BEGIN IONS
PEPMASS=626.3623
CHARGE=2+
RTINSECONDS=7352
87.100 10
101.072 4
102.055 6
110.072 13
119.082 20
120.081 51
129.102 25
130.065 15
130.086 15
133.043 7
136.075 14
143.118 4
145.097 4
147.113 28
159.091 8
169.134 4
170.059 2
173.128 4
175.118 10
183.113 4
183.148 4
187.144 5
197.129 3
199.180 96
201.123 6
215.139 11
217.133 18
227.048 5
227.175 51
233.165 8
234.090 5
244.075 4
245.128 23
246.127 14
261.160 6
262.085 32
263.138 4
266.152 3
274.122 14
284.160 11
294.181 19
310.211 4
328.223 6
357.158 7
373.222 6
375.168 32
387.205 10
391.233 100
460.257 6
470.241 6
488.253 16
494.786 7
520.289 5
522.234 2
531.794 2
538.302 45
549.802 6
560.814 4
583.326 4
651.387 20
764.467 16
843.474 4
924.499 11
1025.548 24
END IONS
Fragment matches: 120.081 [immonium F], 129.102 [y1-H2O], 130.086 [y1-NH3], 133.043 [immonium C(cam)], 147.113 [y1], 187.144 [internal LT-CO], 197.129 [internal LT-H2O], 199.180 [a2], 215.139 [internal LT], 217.133 [internal FP-CO], 227.175 [b2], 233.165 [internal IF-CO], 234.090 [internal TC(+57.02)-CO], 244.075 [internal TC(+57.02)-H2O], 245.128 [internal FP], 246.127 [internal C(+57.02)I-CO], 261.160 [internal IF], 262.085 [internal TC(+57.02)], 274.122 [internal C(+57.02)I], 294.181 [y2], 310.211 [b3-H2O], 328.223 [b3], 357.158 [internal LTC(+57.02)-H2O], 373.222 [y3-H2O], 375.168 [internal LTC(+57.02)], 387.205 [internal C(+57.02)II], 391.233 [y3], 460.257 [a4], 470.241 [b4-H2O], 488.253 [b4], 520.289 [y4-H2O], 538.302 [y4], 560.814 [y9-H2O²⁺], 583.326 [b5-H2O], 651.387 [y5], 764.467 [y6], 843.474 [b7-H2O], 924.499 [y7], 1025.548 [y8]
Top candidate: LLTC(+57.02)IIFPFK, secure
Modified residues: carbamidomethylation on C4; Intensity explained: 81%; Source protein: WBb98N11.9 protein (LOC100306609, C6T049); Residues: 147-156; Organism: Glycine max; Order taken from the database: none

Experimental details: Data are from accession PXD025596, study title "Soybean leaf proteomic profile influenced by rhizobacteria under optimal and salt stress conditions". Sample source (organism): Glycine max. Recorded for this sample: material: leaf; setting: growth chamber, vermiculite; time: 28 days after planting. The digest was prepared with trypsin. The instrument used was Q Exactive HF.